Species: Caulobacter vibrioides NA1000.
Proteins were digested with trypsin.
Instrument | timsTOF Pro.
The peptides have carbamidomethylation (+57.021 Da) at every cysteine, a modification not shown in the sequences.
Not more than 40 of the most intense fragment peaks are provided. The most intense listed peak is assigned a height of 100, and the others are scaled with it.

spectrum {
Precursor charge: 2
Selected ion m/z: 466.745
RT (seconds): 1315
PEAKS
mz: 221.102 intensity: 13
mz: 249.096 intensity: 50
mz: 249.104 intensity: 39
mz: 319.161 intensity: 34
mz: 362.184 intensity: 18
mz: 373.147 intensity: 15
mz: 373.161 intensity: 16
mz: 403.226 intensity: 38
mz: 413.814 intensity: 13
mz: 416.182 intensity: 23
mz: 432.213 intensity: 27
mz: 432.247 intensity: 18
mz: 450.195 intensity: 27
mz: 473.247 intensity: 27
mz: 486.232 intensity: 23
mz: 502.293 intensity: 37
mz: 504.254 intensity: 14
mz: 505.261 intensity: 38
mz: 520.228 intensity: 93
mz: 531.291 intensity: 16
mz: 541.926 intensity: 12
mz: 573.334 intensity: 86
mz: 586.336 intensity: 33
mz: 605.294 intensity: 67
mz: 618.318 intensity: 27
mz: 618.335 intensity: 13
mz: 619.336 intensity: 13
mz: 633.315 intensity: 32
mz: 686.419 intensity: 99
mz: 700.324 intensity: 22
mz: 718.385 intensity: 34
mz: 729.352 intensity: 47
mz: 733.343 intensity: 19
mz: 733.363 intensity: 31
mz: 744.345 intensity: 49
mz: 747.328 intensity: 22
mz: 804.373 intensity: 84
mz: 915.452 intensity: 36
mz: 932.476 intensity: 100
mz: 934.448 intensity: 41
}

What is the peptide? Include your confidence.
KADWLDGK [almost certain]

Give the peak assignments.
* 319.161 = y3
* 432.247 = y4
* 618.318 = y5
* 733.343 = y6
* 804.373 = y7
* 729.352 = b6
* 932.476 = p